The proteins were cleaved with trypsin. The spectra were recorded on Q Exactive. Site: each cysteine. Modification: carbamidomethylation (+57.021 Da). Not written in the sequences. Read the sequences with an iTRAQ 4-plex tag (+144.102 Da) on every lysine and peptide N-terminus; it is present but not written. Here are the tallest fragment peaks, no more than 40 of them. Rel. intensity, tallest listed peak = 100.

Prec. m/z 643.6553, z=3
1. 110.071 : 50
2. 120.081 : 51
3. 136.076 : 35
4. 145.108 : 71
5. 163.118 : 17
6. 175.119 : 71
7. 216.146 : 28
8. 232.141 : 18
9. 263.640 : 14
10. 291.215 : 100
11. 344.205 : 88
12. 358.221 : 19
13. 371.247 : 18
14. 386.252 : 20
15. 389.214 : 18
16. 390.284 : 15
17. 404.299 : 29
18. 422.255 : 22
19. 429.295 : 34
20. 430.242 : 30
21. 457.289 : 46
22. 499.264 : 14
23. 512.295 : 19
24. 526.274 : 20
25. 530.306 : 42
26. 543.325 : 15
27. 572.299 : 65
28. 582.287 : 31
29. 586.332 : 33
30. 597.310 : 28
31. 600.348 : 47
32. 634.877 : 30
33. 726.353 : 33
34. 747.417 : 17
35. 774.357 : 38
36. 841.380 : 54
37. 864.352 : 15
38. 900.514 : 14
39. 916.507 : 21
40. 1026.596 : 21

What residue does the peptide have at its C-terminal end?
R, that is, arginine.

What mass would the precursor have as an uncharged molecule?
Result 1927.944 Da; calc: (m/z − 1.00728) × 3.

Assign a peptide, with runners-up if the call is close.
SPTIGFNNLDEAHVDR [near certain, 99%]

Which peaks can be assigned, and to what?
110.071 immonium H, 120.081 immonium F, 145.108 whole tag, 175.119 y1, 232.141 b1, 263.640 y4++, 389.214 y3, 430.242 b3, 526.274 y4, 543.325 b4, 597.310 y5, 600.348 b5, 726.353 y6, 747.417 b6, 841.380 y7

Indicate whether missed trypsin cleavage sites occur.
No site was missed.